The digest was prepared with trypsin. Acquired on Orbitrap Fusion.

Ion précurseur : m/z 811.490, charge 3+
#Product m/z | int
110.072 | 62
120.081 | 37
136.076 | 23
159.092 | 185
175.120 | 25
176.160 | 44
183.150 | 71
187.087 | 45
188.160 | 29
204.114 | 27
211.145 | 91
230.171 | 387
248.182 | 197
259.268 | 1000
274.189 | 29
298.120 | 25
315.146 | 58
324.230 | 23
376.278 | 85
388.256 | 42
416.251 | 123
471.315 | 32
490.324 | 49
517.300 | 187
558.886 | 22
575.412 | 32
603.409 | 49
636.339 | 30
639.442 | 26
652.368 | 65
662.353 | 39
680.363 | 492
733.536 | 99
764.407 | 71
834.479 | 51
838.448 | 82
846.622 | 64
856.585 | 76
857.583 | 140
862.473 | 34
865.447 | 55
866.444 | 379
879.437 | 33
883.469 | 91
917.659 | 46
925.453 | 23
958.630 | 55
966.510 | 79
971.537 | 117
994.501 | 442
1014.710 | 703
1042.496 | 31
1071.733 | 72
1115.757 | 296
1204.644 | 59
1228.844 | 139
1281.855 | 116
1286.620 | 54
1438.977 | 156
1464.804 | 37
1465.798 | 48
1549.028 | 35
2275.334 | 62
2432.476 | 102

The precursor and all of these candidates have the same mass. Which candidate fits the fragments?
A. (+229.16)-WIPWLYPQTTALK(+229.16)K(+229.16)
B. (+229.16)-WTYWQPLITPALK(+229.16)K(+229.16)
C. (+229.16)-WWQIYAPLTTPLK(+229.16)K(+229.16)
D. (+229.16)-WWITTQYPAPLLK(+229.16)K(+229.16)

Answer: B
Looking at matched b and y ions, we get 5 for A, 14 for B, 4 for C and 4 for D.

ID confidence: confident
Fragment ions: [(136.076, "Imm-Y"), (159.092, "Imm-W"), (183.150, "int PL-CO"), (211.145, "int PL"), (230.171, "intact tag"), (315.146, "int WQ"), (324.230, "int PLI"), (376.278, "y1"), (388.256, "a1"), (416.251, "b1"), (517.300, "b2"), (639.442, "int PALK(+229.16)"), (652.368, "a3"), (662.353, "b3-H2O"), (680.363, "b3"), (733.536, "y2"), (838.448, "a4"), (846.622, "y3"), (866.444, "b4"), (917.659, "y4"), (966.510, "a5"), (994.501, "b5"), (1014.710, "y5"), (1115.757, "y6"), (1204.644, "b7"), (1228.844, "y7"), (1438.977, "y9"), (1549.028, "y10-H2O"), (2432.476, "precursor")]